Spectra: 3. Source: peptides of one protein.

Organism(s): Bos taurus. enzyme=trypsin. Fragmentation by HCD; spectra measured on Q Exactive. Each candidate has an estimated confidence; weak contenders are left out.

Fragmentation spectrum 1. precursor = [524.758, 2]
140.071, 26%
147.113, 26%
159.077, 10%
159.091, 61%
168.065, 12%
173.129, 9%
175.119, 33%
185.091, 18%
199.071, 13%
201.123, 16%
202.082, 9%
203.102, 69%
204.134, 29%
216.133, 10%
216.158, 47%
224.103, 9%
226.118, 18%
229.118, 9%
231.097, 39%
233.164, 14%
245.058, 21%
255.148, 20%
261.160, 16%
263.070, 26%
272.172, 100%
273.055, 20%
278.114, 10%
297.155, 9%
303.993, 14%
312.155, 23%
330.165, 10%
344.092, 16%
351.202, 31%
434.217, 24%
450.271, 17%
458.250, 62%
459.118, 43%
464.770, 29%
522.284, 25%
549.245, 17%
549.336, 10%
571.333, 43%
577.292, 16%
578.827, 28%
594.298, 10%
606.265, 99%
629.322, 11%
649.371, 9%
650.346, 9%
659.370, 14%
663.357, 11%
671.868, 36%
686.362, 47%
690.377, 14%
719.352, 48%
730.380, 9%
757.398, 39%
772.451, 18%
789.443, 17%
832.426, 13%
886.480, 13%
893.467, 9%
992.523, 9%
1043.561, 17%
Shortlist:
1) ESLLGDMAGR, confident
Fragment annotation:
m/z 606.265: y(6)
m/z 719.352: y(7)
m/z 175.119: y(1)
m/z 434.217: y(4)
m/z 312.155: b(3)-18
m/z 549.245: y(5)
m/z 199.071: b(2)-18
m/z 832.426: y(8)
m/z 330.165: b(3)

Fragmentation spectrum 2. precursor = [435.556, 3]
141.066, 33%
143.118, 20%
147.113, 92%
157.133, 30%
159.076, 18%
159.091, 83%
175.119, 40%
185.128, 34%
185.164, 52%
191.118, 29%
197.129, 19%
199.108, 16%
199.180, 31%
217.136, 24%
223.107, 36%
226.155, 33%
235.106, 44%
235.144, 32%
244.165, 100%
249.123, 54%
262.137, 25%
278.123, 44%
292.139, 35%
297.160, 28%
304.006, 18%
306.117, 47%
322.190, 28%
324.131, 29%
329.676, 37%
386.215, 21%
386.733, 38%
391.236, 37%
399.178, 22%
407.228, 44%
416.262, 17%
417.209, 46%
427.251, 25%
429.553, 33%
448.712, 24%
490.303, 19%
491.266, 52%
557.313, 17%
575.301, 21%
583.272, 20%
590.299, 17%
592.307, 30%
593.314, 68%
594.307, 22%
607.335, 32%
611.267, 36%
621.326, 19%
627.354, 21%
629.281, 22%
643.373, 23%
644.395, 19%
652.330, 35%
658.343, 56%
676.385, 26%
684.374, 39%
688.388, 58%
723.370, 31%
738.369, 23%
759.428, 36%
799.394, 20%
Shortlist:
1) EGHPAHWVFPK, confident
Fragment annotation:
m/z 244.165: y(2)
m/z 147.113: y(1)
m/z 159.091: imm(W)
m/z 491.266: y(8)^2
m/z 306.117: b(3)-18
m/z 407.228: y(6)^2
m/z 391.236: y(3)
m/z 611.267: b(6)-18
m/z 292.139: GHP internal
m/z 226.155: y(2)-18
m/z 429.553: prec-18^3
m/z 324.131: b(3)
m/z 676.385: y(5)
m/z 448.712: b(8)-18^2
m/z 738.369: PAHWVF internal
m/z 629.281: b(6)
m/z 399.178: b(7)-18^2
m/z 490.303: y(4)
m/z 159.076: a(2)

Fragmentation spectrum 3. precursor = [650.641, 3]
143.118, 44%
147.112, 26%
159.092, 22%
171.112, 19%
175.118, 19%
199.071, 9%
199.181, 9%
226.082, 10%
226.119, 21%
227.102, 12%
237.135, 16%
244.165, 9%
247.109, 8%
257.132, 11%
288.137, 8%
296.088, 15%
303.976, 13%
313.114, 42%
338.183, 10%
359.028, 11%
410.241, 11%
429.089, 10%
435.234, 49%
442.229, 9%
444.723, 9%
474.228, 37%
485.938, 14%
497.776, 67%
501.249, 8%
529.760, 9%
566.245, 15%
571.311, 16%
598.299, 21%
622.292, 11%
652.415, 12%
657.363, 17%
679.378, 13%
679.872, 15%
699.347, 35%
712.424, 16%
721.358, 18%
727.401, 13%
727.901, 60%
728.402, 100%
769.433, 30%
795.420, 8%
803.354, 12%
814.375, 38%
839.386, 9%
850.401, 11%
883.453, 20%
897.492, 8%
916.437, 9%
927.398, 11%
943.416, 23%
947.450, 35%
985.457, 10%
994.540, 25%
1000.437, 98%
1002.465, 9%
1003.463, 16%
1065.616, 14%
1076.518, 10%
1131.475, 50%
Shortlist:
1) WTTHYNLSPEVQEM[+15.9949]AK, confident
Fragment annotation:
m/z 474.228: y(8)^2
m/z 947.450: y(8)
m/z 147.112: y(1)
m/z 159.092: imm(W)
m/z 883.453: y(8)-64
m/z 721.358: y(6)
m/z 657.363: y(6)-64
m/z 1003.463: b(8)
m/z 803.354: b(6)
m/z 622.292: y(5)
m/z 850.401: y(7)
m/z 985.457: b(8)-18
m/z 442.229: y(8)-64^2
m/z 916.437: b(7)
m/z 288.137: b(2)

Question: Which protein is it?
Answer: E3 ubiquitin-protein ligase RNF213 (LOC509283, A0A3Q1LV49).